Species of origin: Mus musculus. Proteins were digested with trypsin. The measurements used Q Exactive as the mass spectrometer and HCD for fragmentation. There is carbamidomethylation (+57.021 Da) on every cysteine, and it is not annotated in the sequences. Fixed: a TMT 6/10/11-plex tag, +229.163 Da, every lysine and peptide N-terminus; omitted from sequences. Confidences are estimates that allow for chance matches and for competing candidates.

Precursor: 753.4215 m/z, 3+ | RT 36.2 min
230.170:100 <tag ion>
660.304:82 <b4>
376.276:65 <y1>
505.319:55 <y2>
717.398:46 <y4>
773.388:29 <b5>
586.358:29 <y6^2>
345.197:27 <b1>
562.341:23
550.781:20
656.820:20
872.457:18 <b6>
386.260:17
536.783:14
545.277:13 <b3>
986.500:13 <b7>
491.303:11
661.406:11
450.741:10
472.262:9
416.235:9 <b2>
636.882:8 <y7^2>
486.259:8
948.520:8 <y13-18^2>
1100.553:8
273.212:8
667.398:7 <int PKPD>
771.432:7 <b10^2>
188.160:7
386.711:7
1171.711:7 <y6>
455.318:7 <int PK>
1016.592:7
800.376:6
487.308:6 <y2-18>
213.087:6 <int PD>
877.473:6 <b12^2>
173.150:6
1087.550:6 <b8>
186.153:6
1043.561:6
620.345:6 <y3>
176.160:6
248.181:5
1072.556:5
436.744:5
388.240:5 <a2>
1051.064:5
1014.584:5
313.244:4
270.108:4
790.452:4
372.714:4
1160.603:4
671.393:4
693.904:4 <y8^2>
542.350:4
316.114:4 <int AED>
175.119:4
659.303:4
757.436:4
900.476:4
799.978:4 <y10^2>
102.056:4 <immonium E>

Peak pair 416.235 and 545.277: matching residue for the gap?
The gap equals 129.042 and corresponds to glutamate (E), which has a residue mass of 129.043.

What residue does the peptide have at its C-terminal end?
Lysine, K.

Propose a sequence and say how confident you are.
DAEDIVNTPKPDEK
Chance of being right: 99%

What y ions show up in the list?
y1, y2, y3, y4, y6, y7, y8 and y10.

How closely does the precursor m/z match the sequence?
The error is +0.7 ppm, given a calculated m/z of 753.4210.

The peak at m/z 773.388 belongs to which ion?
It is b5 at m/z 773.388: the first 5 residues (DAEDI), charge 1+.

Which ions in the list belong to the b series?
b1, b2, b3, b4, b5, b6, b7, b8, b10 and b12.